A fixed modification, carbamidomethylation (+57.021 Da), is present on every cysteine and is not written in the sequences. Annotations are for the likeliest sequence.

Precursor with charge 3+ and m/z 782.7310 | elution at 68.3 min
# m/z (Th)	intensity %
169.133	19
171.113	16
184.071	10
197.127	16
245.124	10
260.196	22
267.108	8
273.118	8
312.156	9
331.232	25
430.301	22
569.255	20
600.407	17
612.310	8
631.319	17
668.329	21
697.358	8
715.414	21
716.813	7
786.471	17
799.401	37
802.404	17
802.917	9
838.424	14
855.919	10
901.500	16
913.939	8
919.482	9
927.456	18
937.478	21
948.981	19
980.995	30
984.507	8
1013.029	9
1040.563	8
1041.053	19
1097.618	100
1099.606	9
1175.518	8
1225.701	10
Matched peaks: PV-CO internal = 169.133, b2 = 171.113, PV internal = 197.127, y2 = 260.196, GSGA internal = 273.118, PVD internal = 312.156, y3 = 331.232, y4 = 430.301, PVDADA internal = 569.255, y6 = 600.407, y8 = 786.471, y15++ = 802.404, y9 = 901.500, y18++ = 937.478, y19++ = 980.995, y11 = 1097.618
Best hit: LGSGASGNVCM[Oxidation]AKPVDADAVVAIK
ID confidence: 99%
Runners-up: none found
Mods: oxidation on M11; Elemental formula: C98H168N28O34S2; Monoisotopic mass: 2345.1719 Da; Matched intensity: 55%; Bond coverage: 11 of 23; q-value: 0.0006; Precursor neutral mass: 2345.171 Da

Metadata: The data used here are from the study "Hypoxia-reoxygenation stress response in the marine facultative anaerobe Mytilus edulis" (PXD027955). Biological source: Mytilus edulis. Sample details: material: digestive gland mitochondria; extract: phosphoprotein enrichment; treatment: normoxic control. Proteins were subjected to digestion with trypsin. Spectra were acquired on Q Exactive.